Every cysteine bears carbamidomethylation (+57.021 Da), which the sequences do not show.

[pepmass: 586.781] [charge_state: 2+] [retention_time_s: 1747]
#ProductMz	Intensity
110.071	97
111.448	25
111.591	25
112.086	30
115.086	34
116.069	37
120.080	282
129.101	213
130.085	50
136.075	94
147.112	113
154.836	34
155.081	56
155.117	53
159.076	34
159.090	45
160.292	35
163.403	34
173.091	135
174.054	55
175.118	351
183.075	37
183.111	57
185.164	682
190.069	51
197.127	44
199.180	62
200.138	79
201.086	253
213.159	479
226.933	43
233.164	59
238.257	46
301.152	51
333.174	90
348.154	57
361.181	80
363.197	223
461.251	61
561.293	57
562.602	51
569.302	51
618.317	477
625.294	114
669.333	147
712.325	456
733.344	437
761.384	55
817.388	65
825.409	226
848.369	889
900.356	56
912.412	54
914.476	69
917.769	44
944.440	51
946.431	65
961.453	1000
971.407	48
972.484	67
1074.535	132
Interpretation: EAFLSSTM[Dioxidation]VR (fairly confident)
Modified residues: dioxidation on M8; Theoretical neutral mass: 1171.5543 Da; Share of listed intensity explained: 23%; Backbone bonds with an ion: 5 of 9; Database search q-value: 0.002; Source protein: Nickel-dependent hydrogenase, large subunit (Fjoh_3907, A5FD05); Measured neutral mass: 1171.547 Da; Stretches of unproven order: E1-A2, S6-V9
Peak annotations: 112.086 = immonium R-NH3 | 120.080 = immonium F | 173.091 = a2 | 175.118 = y1 | 183.075 = b2-H2O | 201.086 = b2 | 348.154 = b3 | 625.294 = y5 | 712.325 = y6 | 825.409 = y7 | 972.484 = y8

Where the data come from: Source species: Flavobacterium johnsoniae UW101. Sample details: strain: UW101; material: soluble fraction; extract: SDS-PAGE gel bands, trypsin digest. Digestion enzyme: trypsin. Instrument of acquisition: Orbitrap Fusion Lumos.